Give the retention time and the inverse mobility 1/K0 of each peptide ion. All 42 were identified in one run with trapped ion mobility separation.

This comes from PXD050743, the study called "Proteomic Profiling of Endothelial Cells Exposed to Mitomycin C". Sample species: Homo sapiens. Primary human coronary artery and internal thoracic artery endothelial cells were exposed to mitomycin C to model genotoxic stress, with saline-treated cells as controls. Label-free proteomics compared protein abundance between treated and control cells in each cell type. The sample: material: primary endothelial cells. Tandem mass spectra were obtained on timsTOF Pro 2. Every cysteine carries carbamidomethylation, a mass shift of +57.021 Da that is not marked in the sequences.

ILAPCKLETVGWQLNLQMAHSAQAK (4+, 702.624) RT 49.3 min; 1/K0 = 0.943
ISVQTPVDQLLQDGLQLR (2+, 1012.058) RT 60.5 min; 1/K0 = 1.172
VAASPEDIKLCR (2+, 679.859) RT 19.3 min; 1/K0 = 0.958
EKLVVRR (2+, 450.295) RT 6.8 min; 1/K0 = 0.794
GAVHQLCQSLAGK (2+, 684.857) RT 14.9 min; 1/K0 = 0.967
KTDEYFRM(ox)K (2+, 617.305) RT 16.8 min; 1/K0 = 0.945
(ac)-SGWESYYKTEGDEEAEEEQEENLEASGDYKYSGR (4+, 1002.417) RT 35.6 min; 1/K0 = 1.124
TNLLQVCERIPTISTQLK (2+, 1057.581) RT 46.7 min; 1/K0 = 1.211
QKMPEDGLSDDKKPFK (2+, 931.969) RT 13.2 min; 1/K0 = 1.098
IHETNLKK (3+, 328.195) RT 5.7 min; 1/K0 = 0.650
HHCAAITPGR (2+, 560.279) RT 6.4 min; 1/K0 = 0.869
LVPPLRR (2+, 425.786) RT 14.1 min; 1/K0 = 0.778
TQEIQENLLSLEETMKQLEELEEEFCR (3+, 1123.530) RT 63.1 min; 1/K0 = 1.089
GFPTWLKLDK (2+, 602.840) RT 41.9 min; 1/K0 = 0.896
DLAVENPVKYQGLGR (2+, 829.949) RT 30.5 min; 1/K0 = 1.072
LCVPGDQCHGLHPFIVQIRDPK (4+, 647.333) RT 36.8 min; 1/K0 = 0.915
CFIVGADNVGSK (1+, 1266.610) RT 24.0 min; 1/K0 = 1.530
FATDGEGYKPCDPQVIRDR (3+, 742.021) RT 19.6 min; 1/K0 = 0.900
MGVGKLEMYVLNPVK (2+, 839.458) RT 46.2 min; 1/K0 = 1.083
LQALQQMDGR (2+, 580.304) RT 18.2 min; 1/K0 = 0.885
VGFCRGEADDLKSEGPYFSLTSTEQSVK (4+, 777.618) RT 38.0 min; 1/K0 = 1.034
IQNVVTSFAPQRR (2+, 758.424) RT 24.0 min; 1/K0 = 1.040
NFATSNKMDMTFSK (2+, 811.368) RT 24.0 min; 1/K0 = 1.005
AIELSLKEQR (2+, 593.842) RT 20.2 min; 1/K0 = 0.936
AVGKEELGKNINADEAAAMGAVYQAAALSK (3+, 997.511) RT 49.4 min; 1/K0 = 1.203
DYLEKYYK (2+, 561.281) RT 18.3 min; 1/K0 = 0.882
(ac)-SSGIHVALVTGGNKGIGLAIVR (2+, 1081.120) RT 50.3 min; 1/K0 = 1.300
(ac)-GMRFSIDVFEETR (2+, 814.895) RT 62.0 min; 1/K0 = 1.026
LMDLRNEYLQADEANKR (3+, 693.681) RT 26.1 min; 1/K0 = 0.931
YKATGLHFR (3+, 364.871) RT 12.4 min; 1/K0 = 0.723
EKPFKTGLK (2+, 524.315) RT 8.8 min; 1/K0 = 0.843
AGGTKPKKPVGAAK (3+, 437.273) RT 2.6 min; 1/K0 = 0.724
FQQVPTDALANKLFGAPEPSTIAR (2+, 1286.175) RT 50.6 min; 1/K0 = 1.322
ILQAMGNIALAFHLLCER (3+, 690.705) RT 61.3 min; 1/K0 = 0.952
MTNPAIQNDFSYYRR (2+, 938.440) RT 27.4 min; 1/K0 = 1.105
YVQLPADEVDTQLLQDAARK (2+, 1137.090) RT 44.3 min; 1/K0 = 1.310
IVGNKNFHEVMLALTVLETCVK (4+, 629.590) RT 59.2 min; 1/K0 = 0.898
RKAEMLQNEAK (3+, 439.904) RT 6.8 min; 1/K0 = 0.757
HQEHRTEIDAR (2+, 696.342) RT 5.6 min; 1/K0 = 0.952
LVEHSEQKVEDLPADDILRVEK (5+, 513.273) RT 31.2 min; 1/K0 = 0.823
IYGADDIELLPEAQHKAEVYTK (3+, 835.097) RT 38.4 min; 1/K0 = 0.950
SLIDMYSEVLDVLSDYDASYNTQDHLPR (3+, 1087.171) RT 63.9 min; 1/K0 = 1.173